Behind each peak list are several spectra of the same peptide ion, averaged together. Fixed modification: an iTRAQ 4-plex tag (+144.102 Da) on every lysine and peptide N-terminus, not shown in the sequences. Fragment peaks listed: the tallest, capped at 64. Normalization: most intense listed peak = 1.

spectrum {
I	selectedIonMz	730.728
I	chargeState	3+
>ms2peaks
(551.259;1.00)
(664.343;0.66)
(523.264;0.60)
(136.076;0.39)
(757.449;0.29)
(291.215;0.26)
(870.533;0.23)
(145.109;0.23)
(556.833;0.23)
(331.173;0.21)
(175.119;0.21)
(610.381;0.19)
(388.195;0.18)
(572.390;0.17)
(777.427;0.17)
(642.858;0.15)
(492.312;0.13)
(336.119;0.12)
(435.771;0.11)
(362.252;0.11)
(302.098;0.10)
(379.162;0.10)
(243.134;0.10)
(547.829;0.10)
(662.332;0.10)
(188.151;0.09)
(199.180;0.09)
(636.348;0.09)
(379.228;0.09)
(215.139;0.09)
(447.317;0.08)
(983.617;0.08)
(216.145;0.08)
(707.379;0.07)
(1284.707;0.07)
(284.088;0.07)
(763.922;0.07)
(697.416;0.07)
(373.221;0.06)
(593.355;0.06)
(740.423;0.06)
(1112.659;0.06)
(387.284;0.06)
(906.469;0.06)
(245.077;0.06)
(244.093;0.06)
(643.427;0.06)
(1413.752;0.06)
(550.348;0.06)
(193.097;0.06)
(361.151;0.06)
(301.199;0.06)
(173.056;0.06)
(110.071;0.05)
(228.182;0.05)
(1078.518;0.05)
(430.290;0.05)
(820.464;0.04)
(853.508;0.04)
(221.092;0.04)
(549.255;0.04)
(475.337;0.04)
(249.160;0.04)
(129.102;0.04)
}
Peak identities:
y1: 175.12
y2: 447.32
y3: 610.38
y4: 757.45
y4^2+: 379.23
y5: 870.53
y5^2+: 435.77
y6: 983.62
y6^2+: 492.31
y7: 1112.66
y7^2+: 556.83
y9: 1284.71
y9^2+: 642.86
y10: 1413.75
y10^2+: 707.38
y11^2+: 763.92
y12^2+: 820.46
b1: 216.15
b2: 331.17
b3: 388.20
b4: 551.26
b5: 664.34
b6: 777.43
b7: 906.47
b9: 1078.52
y2-NH3: 430.29
y3-NH3: 593.36
y4-NH3: 740.42
y5-NH3: 853.51
y7-H2O^2+: 547.83
a1: 188.15
a4: 523.26
a5: 636.35
int. DG: 173.06
int. GY-CO: 193.10
int. IE-CO: 215.14
int. GY: 221.09
int. IE: 243.13
int. DE: 245.08
int. EGD-H2O: 284.09
int. EGD: 302.10
int. DGY: 336.12
Imm-Y: 136.08
cleaved tag: 145.11
Rank 1: ADGYIIEGDELLFYKR 99%
PTMs: only the fixed ones
Monoisotopic mass: 2189.1612 Da
Share of listed intensity explained: 82%
Bonds covered: 14 of 15

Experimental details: Taxonomy: Plasmodium falciparum. Precursor fragmentation: HCD.